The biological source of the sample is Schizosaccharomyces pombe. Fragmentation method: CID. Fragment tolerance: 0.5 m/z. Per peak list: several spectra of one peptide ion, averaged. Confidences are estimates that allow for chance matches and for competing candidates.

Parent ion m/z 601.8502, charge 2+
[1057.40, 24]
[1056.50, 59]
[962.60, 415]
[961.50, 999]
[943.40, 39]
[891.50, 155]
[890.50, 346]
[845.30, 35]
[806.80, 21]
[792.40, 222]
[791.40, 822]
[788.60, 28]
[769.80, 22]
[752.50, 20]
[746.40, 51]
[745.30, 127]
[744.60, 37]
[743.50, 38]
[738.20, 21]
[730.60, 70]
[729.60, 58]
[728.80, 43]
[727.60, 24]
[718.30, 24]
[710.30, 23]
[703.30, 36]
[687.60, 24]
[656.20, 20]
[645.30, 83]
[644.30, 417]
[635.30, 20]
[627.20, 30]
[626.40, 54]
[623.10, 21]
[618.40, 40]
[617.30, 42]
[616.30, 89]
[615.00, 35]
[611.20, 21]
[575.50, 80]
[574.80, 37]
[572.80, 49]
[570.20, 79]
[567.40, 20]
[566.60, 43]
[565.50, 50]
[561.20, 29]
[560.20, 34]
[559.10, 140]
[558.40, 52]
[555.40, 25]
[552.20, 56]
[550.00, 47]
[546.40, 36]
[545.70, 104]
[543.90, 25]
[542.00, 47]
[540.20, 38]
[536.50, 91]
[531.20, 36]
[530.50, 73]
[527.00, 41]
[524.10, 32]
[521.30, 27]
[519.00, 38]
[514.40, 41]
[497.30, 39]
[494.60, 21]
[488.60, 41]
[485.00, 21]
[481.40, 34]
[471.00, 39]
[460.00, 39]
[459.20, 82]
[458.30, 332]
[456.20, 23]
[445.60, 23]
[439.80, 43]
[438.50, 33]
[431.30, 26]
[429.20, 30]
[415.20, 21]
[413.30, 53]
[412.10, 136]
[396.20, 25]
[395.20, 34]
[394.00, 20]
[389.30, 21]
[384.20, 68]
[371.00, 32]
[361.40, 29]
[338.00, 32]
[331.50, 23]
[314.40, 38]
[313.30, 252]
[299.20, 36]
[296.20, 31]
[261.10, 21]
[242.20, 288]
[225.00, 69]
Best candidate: LQAVFWPTLK, probability 0.99
Formula: C60H91N13O13
Theoretical neutral mass: 1201.6859 Da
Intensity explained: 65%
Bond coverage: 7 of 9
Source protein: Protein sym1 (sym1, O14142)
Protein positions: 141-150
Residues whose order the peaks leave open: P7-L9
Interpreted peaks: 225.00 b(2)-NH3, 242.20 b(2), 296.20 b(3)-NH3, 313.30 b(3), 384.20 a(4), 395.20 b(4)-NH3, 412.10 b(4), 413.30 b(4) 13C, 458.30 y(4), 459.20 y(4) 13C, 536.50 y(9)-H2O++, 545.70 y(9)++, 644.30 y(5), 645.30 y(5) 13C, 745.30 b(6), 746.40 b(6) 13C, 791.40 y(6), 792.40 y(6) 13C, 890.50 y(7), 891.50 y(7) 13C, 961.50 y(8), 962.60 y(8) 13C, 1056.50 b(9), 1057.40 b(9) 13C